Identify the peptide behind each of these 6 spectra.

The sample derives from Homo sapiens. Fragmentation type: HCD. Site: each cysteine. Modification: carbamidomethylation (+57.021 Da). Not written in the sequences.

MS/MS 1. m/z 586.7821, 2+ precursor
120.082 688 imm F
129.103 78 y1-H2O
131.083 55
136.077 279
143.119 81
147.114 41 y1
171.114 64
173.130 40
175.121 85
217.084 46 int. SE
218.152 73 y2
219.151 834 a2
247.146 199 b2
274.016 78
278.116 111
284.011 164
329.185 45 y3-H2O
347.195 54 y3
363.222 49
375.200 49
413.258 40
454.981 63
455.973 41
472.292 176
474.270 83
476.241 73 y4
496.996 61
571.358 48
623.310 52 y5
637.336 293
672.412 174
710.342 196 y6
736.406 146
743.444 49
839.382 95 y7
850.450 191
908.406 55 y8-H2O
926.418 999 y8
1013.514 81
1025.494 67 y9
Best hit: FVSESFEEAK (secure)
Mass error: +8.5 ppm
Species: Homo sapiens
Neutral mass: 1171.550 Da

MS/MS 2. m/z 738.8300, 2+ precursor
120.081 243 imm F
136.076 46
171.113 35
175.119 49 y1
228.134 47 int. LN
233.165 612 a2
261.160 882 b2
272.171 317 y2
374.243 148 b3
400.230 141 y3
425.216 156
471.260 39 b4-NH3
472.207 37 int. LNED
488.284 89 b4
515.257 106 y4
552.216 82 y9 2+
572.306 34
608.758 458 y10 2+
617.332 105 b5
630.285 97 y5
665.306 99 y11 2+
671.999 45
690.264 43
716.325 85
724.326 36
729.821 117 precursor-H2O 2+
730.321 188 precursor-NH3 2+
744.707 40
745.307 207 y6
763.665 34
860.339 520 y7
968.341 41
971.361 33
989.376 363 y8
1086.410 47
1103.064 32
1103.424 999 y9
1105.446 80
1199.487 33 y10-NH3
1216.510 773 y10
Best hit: FLLNEDDDDQPR (secure)
Mass error: -5.0 ppm
Species: Homo sapiens
Neutral mass: 1475.645 Da

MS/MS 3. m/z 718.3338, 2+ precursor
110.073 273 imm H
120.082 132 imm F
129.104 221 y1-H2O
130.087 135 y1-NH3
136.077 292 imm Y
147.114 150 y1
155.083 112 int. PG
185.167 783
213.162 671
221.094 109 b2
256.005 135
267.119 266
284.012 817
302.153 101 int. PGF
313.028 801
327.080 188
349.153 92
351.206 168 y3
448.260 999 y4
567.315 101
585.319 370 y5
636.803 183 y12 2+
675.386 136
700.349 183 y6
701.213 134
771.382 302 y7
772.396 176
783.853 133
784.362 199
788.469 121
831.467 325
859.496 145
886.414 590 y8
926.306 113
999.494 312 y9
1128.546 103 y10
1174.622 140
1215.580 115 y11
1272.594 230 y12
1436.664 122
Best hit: YGSELDADHPGFK (secure)
Mass error: +8.0 ppm
Neutral mass: 1434.653 Da

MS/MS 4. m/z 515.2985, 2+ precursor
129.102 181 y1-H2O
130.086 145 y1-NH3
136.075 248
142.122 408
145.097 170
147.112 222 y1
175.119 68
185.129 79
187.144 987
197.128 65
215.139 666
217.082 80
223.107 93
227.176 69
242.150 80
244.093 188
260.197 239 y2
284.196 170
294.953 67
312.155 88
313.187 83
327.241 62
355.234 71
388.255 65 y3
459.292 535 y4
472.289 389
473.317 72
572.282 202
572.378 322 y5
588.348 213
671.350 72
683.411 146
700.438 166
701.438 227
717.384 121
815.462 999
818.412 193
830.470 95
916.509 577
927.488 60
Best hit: [Acetyl]-ATDKLAQLK (secure)
Mass error: -4.0 ppm
Neutral mass: 1028.582 Da

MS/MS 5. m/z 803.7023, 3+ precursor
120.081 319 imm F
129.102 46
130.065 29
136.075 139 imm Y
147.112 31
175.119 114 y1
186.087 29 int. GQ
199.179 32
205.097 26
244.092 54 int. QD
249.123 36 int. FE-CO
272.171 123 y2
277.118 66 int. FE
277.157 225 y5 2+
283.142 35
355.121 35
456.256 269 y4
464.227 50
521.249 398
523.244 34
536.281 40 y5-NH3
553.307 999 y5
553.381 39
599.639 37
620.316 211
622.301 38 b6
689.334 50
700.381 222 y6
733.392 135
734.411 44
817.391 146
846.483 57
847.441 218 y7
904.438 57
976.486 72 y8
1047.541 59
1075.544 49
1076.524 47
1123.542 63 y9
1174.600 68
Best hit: GLHGQEEQDQYFEFFPPSPR selected as M+1 (probable)
Species: Homo sapiens
Neutral mass: 2408.085 Da (M+1 peak)

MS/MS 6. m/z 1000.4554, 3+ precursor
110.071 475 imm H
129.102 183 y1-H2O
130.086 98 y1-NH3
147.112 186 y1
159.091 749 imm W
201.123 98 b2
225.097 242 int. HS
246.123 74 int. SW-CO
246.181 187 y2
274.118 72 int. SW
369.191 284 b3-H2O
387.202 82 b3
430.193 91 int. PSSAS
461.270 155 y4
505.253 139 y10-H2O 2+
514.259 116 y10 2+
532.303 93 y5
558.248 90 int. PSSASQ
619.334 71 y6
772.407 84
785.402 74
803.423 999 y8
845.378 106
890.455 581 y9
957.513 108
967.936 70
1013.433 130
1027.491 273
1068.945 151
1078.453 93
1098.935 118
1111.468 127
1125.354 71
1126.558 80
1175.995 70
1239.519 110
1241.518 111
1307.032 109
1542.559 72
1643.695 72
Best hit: ISWMNNVEHQTSDEDSVHSPSSASQVK (probable)
Mass error: +2.7 ppm
Species: Homo sapiens
Neutral mass: 2998.344 Da